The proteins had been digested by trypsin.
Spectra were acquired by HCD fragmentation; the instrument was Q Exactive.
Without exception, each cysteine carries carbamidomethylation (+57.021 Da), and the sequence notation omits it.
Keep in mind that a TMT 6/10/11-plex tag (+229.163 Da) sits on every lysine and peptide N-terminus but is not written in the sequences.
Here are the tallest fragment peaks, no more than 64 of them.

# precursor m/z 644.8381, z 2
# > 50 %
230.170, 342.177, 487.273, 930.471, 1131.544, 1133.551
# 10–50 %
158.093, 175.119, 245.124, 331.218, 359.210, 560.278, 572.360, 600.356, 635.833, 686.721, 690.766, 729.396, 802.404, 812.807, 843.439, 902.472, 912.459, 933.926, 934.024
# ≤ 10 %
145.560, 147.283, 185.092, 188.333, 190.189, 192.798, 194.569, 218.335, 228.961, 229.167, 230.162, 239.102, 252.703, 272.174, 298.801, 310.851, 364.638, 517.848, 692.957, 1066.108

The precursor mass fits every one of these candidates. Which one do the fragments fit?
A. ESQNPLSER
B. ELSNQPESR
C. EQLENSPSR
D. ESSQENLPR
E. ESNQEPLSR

Option C. b and y ions that find a matching peak: 4 for A, 3 for B, 9 for C, 5 for D and 6 for E.

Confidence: 0.99
Peak annotations: y1-NH3 158.093 | y1 175.119 | internal SP 185.092 | cleaved tag 230.170 | y2-NH3 245.124 | a1 331.218 | y3-NH3 342.177 | b1 359.210 | b2 487.273 | y5 560.278 | a3 572.360 | b3 600.356 | p-H2O++ 635.833 | b4 729.396 | y7 802.404 | b5 843.439 | a6 902.472 | b6-H2O 912.459 | b6 930.471